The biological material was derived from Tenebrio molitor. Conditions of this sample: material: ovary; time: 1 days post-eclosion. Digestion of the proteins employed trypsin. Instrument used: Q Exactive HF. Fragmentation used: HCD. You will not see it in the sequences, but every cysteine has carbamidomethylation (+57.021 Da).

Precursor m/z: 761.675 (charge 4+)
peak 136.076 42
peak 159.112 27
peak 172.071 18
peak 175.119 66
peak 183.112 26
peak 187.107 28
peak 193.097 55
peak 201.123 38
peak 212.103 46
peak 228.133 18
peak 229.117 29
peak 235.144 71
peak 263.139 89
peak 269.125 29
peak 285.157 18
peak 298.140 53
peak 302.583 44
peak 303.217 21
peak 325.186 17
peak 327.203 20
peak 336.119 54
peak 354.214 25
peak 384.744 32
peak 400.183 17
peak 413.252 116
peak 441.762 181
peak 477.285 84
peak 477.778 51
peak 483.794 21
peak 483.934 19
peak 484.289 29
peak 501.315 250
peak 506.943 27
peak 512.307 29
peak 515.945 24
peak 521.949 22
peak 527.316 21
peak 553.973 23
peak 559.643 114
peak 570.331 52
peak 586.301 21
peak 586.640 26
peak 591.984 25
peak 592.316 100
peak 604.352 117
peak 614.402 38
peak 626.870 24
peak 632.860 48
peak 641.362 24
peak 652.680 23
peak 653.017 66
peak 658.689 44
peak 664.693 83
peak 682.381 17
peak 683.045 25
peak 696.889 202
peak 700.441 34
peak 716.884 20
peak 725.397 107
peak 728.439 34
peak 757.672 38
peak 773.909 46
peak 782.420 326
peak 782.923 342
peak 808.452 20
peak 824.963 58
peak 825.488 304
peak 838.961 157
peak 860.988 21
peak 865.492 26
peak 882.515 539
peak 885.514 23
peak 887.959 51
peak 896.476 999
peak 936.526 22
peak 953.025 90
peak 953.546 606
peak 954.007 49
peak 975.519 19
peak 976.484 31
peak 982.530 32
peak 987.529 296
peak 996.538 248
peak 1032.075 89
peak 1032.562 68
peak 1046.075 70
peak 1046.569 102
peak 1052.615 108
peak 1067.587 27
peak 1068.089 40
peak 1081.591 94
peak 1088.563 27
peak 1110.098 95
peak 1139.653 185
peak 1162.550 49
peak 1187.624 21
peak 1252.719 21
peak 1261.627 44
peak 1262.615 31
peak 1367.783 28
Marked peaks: none made
Likeliest peptide: none found
Neutral mass: 3042.671 Da